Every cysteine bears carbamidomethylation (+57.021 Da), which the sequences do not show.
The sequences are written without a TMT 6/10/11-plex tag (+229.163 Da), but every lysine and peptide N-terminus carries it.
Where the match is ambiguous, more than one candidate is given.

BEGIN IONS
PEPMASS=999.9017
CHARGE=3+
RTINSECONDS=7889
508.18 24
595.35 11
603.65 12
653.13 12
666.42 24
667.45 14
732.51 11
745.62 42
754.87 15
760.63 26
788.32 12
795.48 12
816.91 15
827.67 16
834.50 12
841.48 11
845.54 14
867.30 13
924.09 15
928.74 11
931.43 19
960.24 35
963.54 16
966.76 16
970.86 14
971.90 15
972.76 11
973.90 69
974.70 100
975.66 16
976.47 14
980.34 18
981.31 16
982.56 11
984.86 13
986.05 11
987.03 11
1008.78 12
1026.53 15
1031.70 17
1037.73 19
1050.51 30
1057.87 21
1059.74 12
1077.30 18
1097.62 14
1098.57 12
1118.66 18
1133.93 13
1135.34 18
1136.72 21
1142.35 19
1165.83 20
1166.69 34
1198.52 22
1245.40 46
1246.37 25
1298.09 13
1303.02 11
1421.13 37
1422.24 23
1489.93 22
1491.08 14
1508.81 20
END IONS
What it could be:
#1 KALYPSSVGQPFQGAYLEINK (0.99)
Mods: only the fixed ones | Precursor mass error: -3.7 ppm | Taxon: Homo sapiens | Measured neutral mass: 2996.683 Da
Labelled peaks: b7(2+) or y3 = 603.65, b8(2+) = 653.13, y4 = 732.51, b10(2+) = 745.62, y11(2+) = 754.87, y5 = 845.54, b14(2+) = 960.24, y6 = 1008.78, b5 = 1031.70, b16(2+) = 1077.30, b6 or y8-H2O = 1118.66, b17(2+) = 1133.93, y8 = 1136.72, b18(2+) = 1198.52, b10 = 1489.93, b10 iso1 = 1491.08, y11 = 1508.81

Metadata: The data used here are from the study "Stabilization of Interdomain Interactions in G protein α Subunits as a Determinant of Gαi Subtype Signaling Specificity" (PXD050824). The sample comes from Homo sapiens. Proximity-labeling proteomics compared the interaction partners of the closely related G protein subunits Gαi1 and Gαi2 to explain why Gαi1 engages targets such as PDZ-RhoGEF more strongly. Labeled proteins were digested on bead, multiplexed with TMT 11-plex and fractionated, so each run mixes all conditions. Protease: trypsin. MS2 spectra: CID, acquired on Orbitrap Fusion. Fragment masses are of low resolution, good to about 0.5 m/z.